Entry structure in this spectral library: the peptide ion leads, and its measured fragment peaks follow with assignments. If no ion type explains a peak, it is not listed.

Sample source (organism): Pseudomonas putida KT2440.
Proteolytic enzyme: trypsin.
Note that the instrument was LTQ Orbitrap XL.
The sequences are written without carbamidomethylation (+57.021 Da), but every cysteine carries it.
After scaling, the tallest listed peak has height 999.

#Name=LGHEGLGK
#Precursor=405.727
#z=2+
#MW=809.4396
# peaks
84.081;371 "K-NH3 immonium"
86.097;864 "L/I immonium"
110.071;307 "H immonium"
129.102;446 "y1-H2O"
130.086;137 "y1-NH3"
147.112;210 "y1"
171.112;54 "b2"
204.134;170 "y2"
308.169;97 "b3"
320.673;999 "y6++"
349.184;616 "y7++"
374.238;147 "y4"
494.236;130 "b5"
503.279;176 "y5"
640.332;23 "y6"
697.358;225 "y7"
Confidence: 99%

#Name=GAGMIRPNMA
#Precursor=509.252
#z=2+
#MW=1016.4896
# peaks
86.097;200 "L/I immonium"
101.071;999 "a2"
104.053;885 "M immonium"
129.066;897 "b2"
186.087;844 "b3"
432.191;89 "y4"
500.245;131 "precursor-H2O++"
500.740;90 "precursor-NH3++"
586.309;44 "b6"
588.288;568 "y5"
701.374;911 "y6"
797.400;263 "b8"
889.434;826 "y8"
Confidence: 99%